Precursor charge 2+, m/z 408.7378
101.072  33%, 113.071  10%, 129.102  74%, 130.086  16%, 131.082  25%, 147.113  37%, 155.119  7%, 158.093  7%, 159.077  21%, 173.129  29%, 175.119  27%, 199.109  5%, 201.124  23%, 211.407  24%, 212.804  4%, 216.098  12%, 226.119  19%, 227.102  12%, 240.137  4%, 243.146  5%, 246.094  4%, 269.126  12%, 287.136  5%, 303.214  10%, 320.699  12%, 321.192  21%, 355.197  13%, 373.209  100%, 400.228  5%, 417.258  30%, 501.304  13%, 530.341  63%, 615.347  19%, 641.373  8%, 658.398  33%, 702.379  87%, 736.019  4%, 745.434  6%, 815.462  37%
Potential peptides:
#1 ASQINKR (0.99)
Mods: none
Formula: C33H61N13O11
Precursor error: -0.4 ppm
Explained intensity: 35%
Bonds covered: 6 of 6
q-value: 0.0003
Order not fixed by the main ion series: none
Labelled peaks: [(175.12, "y1"), (303.21, "y2"), (417.26, "y3"), (530.34, "y4"), (658.40, "y5"), (745.43, "y6"), (159.08, "b2"), (287.14, "b3"), (158.09, "y1-NH3"), (641.37, "y5-NH3"), (321.19, "y5-NH3++"), (269.13, "b3-H2O"), (131.08, "a2"), (400.23, "prec-NH3++"), (101.07, "imm. Q")]

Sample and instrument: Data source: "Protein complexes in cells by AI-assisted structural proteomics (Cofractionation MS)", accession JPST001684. Source organism: Bacillus subtilis subsp. subtilis str. 168. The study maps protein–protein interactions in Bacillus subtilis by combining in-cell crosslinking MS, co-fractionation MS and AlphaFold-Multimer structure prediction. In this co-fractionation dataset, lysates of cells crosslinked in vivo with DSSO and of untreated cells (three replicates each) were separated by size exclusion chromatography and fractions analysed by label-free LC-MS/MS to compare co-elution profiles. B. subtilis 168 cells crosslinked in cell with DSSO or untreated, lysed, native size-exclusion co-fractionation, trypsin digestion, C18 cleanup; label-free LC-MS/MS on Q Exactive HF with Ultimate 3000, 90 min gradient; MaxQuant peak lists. Sample conditions: strain: 168. Protease for the digest: trypsin.